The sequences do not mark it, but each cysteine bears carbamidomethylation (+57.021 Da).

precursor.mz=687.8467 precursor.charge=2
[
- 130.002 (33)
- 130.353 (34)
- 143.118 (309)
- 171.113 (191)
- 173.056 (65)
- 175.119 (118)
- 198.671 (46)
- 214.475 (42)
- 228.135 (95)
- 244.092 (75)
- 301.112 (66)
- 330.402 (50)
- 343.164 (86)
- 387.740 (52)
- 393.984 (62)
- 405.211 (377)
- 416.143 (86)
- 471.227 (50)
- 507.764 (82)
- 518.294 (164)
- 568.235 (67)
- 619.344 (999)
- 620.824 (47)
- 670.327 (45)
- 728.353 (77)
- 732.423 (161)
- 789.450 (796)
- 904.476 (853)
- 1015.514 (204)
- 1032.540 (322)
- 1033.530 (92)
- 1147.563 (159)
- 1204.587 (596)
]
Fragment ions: 175.12 -> y1, 405.21 -> y3, 518.29 -> y4, 619.34 -> y5, 732.42 -> y6, 789.45 -> y7, 904.48 -> y8, 1032.54 -> y9, 1147.56 -> y10, 1204.59 -> y11, 171.11 -> b2, 228.14 -> b3, 343.16 -> b4, 471.23 -> b5, 1015.51 -> y9-NH3, 507.76 -> y9-H2O++, 568.24 -> b6-H2O, 143.12 -> a2, 173.06 -> int. GD, 244.09 -> int. DQ, 416.14 -> int. GDQD
Top hit: GLGDQDGITITER
Estimated confidence: very strong, 99%
Competing matches: none close
PTMs: none
Molecular formula: C56H95N17O23
Monoisotopic mass: 1373.6787 Da
Precursor error: +0.1 ppm
Explained intensity: 90%
Bonds covered: 10 of 12
Measured neutral mass: 1373.679 Da

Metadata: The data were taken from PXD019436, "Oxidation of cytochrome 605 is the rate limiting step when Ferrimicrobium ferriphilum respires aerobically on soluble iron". Sample organism: Ferrimicrobium acidiphilum DSM 19497. The protease used was trypsin. Instrument: Orbitrap Fusion, HCD.